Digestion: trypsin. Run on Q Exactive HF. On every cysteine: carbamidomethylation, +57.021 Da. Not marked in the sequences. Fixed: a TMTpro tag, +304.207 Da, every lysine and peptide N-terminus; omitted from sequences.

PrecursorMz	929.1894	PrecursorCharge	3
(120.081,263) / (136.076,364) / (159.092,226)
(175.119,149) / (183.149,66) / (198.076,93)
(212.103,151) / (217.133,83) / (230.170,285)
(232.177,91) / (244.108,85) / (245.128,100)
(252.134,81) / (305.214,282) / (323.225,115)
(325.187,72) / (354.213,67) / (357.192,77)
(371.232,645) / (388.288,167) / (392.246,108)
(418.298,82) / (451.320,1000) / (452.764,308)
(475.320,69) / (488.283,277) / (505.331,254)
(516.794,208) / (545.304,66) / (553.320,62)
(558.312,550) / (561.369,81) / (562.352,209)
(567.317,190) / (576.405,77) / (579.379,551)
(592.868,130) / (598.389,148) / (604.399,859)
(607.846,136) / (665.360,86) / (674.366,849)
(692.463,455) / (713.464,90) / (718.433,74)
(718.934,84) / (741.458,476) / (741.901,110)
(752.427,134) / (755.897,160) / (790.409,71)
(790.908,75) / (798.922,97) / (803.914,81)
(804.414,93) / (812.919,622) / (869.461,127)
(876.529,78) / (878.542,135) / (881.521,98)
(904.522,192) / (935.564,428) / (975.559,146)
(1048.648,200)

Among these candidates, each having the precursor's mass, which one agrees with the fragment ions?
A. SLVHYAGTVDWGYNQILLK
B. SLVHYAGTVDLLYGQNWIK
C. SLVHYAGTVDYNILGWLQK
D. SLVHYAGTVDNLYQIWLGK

It is C, SLVHYAGTVDYNILGWLQK.

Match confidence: very high, 99%
Marked peaks:
136.076 imm. Y
159.092 imm. W
244.108 internal GW
305.214 tag ion
357.192 internal LGW
371.232 b4(2+)
392.246 b1
451.320 y1
452.764 b5(2+)
488.283 b6(2+)
505.331 b2
516.794 b7(2+)
558.312 b8-H2O(2+)
561.369 y2-H2O
562.352 y2-NH3
567.317 b8(2+)
576.405 a3
579.379 y2
604.399 b3
607.846 b9-H2O(2+)
665.360 b10-H2O(2+)
674.366 b10(2+)
692.463 y3
713.464 a4
741.458 b4
755.897 b11(2+)
803.914 b12-H2O(2+)
804.414 b12-H2O(2+) 13C
812.919 b12(2+)
869.461 b13(2+)
876.529 a5
878.542 y4
904.522 b5
935.564 y5
975.559 b6
1048.648 y6